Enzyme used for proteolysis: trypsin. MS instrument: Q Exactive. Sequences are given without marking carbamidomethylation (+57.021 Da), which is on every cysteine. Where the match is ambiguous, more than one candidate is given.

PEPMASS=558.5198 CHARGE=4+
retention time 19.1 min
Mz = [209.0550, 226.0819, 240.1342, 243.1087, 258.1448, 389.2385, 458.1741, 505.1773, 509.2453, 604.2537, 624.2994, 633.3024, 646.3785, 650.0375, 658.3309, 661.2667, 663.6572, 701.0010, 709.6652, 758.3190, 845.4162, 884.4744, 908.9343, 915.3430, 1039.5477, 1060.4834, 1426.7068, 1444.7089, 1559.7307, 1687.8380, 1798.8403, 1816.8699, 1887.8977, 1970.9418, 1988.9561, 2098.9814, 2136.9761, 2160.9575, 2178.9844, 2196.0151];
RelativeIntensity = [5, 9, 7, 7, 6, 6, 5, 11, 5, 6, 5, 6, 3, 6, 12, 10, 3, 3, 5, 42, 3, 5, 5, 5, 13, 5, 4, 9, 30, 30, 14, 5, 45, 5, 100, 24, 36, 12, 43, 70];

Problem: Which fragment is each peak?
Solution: 226.08 is b2-NH3; 243.11 is b2; 258.14 is y2-H2O; 389.24 is y3; 646.38 is y5; 658.33 is y10 2+; 663.66 is y16 3+; 884.47 is y7-H2O; 908.93 is y14 2+; 1039.55 is y8; 1426.71 is y11-H2O; 1444.71 is y11; 1559.73 is y12; 1687.84 is y13; 1798.84 is y14-H2O; 1816.87 is y14; 1887.90 is y15; 1970.94 is y16-H2O; 1988.96 is y16; 2098.98 is y17-H2O

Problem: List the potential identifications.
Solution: NQTAEKDEFEHQQKELEK
ID confidence: high